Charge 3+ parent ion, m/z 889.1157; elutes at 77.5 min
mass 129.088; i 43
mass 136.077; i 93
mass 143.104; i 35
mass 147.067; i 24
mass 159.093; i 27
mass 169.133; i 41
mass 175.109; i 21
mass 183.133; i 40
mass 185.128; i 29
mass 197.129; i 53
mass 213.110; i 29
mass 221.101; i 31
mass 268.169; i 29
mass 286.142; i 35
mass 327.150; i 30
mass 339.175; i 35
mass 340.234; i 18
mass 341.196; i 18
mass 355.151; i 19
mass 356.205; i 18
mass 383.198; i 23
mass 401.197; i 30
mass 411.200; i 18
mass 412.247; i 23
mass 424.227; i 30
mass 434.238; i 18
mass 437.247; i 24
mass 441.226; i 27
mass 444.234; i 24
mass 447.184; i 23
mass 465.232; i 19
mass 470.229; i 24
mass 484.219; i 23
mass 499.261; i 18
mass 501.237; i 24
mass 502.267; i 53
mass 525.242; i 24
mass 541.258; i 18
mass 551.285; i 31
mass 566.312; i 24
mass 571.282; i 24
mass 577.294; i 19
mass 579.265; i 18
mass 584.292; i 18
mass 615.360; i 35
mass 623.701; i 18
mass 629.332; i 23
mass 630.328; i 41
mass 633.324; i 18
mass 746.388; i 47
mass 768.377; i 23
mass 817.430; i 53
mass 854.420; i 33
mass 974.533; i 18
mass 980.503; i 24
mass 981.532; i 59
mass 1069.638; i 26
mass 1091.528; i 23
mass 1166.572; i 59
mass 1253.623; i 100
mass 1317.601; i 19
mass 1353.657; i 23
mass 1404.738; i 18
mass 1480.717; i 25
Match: IADTSPVPVAAYQVSGEYAMIQAAGR, good
Modified residues: none
Chemical formula: C117H185N31O38S
Calculated monoisotopic mass: 2664.3218 Da
Precursor error: +1.3 ppm
Intensity explained: 28%
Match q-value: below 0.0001
Residues whose order the peaks leave open: I1-A2, D3-T4, S5-Y12, Q13-S15, G16-E17, Q22-R26
Peak identities:
mass 129.088; i 43; ann ?
mass 136.077; i 93; ann imm Y
mass 143.104; i 35; ann ?
mass 147.067; i 24; ann ?
mass 159.093; i 27; ann ?
mass 169.133; i 41; ann ?
mass 175.109; i 21; ann ?
mass 183.133; i 40; ann ?
mass 185.128; i 29; ann b2
mass 197.129; i 53; ann ?
mass 213.110; i 29; ann ?
mass 221.101; i 31; ann ?
mass 268.169; i 29; ann ?
mass 286.142; i 35; ann ?
mass 327.150; i 30; ann ?
mass 339.175; i 35; ann ?
mass 340.234; i 18; ann ?
mass 341.196; i 18; ann ?
mass 355.151; i 19; ann ?
mass 356.205; i 18; ann y4-H2O
mass 383.198; i 23; ann b4-H2O
mass 401.197; i 30; ann b4
mass 411.200; i 18; ann ?
mass 412.247; i 23; ann ?
mass 424.227; i 30; ann ?
mass 434.238; i 18; ann ?
mass 437.247; i 24; ann ?
mass 441.226; i 27; ann ?
mass 444.234; i 24; ann ?
mass 447.184; i 23; ann ?
mass 465.232; i 19; ann ?
mass 470.229; i 24; ann b5-H2O
mass 484.219; i 23; ann ?
mass 499.261; i 18; ann ?
mass 501.237; i 24; ann ?
mass 502.267; i 53; ann y5
mass 525.242; i 24; ann ?
mass 541.258; i 18; ann ?
mass 551.285; i 31; ann ?
mass 566.312; i 24; ann ?
mass 571.282; i 24; ann ?
mass 577.294; i 19; ann ?
mass 579.265; i 18; ann ?
mass 584.292; i 18; ann ?
mass 615.360; i 35; ann y6
mass 623.701; i 18; ann ?
mass 629.332; i 23; ann ?
mass 630.328; i 41; ann ?
mass 633.324; i 18; ann ?
mass 746.388; i 47; ann y7
mass 768.377; i 23; ann ?
mass 817.430; i 53; ann y8
mass 854.420; i 33; ann ?
mass 974.533; i 18; ann ?
mass 980.503; i 24; ann y9
mass 981.532; i 59; ann ?
mass 1069.638; i 26; ann ?
mass 1091.528; i 23; ann y10-H2O
mass 1166.572; i 59; ann y11
mass 1253.623; i 100; ann ?
mass 1317.601; i 19; ann ?
mass 1353.657; i 23; ann ?
mass 1404.738; i 18; ann ?
mass 1480.717; i 25; ann y14

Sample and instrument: Sample origin: Corynebacterium glutamicum ATCC 13032. Sample details: strain: ATCC 13032; genotype: wild type; material: cells; medium: glucose minimal medium; time: late exponential phase; treatment: regular iron; dose: 36 µM iron. Digestion of the proteins employed trypsin. The peptides were measured on TripleTOF 6600.